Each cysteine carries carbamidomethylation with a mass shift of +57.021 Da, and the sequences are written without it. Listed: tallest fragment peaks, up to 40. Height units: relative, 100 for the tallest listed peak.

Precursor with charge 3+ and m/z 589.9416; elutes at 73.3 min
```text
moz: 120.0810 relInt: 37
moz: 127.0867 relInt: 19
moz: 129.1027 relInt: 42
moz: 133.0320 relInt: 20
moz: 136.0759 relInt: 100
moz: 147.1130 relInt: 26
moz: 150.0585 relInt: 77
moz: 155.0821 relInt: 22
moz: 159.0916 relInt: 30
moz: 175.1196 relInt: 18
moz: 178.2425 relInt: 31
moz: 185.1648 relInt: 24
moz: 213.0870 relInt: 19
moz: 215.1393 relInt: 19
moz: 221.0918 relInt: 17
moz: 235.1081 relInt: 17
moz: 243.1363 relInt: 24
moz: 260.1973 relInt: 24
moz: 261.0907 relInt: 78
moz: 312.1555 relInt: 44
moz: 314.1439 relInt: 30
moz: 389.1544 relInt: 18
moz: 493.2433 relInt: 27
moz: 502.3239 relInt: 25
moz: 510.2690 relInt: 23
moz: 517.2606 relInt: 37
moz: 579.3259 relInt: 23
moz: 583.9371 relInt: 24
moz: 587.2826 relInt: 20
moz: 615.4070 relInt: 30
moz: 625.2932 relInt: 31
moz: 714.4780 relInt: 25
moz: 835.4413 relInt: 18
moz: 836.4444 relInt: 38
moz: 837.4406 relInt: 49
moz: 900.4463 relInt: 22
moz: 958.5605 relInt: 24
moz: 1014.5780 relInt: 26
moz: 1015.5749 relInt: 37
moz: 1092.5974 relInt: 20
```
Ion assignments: 175.12 [y(1)] | 213.09 [b(2)-H2O] | 312.16 [b(3)-H2O] | 583.94 [precursor-H2O+++]
Peptide call: ETVAVDLPSGLEADTGR + a calcium ion in place of two protons (+37.947 Da) (site open) (0.35)

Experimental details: Sample source (organism): Moorella thermoacetica ATCC 39073. The sample: strain: ATCC 39073. Enzyme used for proteolysis: trypsin. Spectra were acquired by HCD fragmentation; the instrument was Orbitrap Fusion Lumos.